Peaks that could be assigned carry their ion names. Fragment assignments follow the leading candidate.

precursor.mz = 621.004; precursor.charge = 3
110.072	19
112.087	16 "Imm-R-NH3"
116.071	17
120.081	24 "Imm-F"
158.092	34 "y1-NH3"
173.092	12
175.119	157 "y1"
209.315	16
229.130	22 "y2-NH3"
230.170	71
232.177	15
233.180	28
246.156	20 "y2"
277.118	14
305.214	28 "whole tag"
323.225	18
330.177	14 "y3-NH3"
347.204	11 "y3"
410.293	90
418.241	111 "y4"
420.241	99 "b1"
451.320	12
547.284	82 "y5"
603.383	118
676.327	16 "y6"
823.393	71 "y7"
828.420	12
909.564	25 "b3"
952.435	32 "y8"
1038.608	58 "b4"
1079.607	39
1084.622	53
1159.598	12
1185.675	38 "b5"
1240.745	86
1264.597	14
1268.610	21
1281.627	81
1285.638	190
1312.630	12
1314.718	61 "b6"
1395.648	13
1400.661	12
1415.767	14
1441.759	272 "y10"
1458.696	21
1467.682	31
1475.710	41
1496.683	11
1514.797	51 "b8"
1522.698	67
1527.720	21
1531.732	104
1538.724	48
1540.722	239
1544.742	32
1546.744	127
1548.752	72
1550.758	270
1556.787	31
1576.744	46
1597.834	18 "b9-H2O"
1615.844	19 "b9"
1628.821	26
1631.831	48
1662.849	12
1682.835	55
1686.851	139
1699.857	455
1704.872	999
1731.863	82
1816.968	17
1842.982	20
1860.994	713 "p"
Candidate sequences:
1) (tmtpro)-DGK(tmtpro)EFEEATAR (0.99)
Share of listed intensity explained: 33%
Backbone bonds with an ion: 9 of 10
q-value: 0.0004
Protein: Titin (TTN, A0A9F5I8Y1)
Stretches of unproven order: G2-K3

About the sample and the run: The material is from Python bivittatus. The protein sample was treated with trypsin for digestion. Measurements were performed with Q Exactive HF-X as the instrument. Charge deconvolution was applied to those fragments whose charge was readable.